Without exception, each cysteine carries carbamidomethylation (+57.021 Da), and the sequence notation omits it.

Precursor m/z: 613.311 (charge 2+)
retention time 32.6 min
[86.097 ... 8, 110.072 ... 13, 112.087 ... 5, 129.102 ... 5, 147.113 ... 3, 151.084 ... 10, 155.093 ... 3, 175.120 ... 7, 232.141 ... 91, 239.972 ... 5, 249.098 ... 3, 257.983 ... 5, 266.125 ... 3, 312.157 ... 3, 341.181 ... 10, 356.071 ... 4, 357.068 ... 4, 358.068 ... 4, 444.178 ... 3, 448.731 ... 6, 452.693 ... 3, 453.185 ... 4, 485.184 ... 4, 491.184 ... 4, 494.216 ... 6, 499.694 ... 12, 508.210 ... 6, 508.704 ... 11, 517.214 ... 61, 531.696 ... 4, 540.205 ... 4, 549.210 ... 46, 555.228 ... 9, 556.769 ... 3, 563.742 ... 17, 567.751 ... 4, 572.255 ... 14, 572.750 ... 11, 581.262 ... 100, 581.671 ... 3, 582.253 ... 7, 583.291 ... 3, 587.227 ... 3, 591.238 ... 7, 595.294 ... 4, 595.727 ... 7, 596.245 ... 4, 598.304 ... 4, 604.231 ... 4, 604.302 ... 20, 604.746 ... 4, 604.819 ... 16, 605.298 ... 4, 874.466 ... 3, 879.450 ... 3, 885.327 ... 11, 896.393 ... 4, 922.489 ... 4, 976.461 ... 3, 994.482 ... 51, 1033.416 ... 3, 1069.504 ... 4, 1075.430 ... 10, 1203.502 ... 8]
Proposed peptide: no reliable match

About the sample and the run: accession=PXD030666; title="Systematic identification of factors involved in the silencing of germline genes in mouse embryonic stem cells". Sample source (organism): Mus musculus. The sample: material: embryonic stem cells; genotype: Usp7 knockout; treatment: anti-USP7 immunoprecipitation; extract: USP7 immunoprecipitate. Digest: trypsin. Instrument of acquisition: Q Exactive Plus.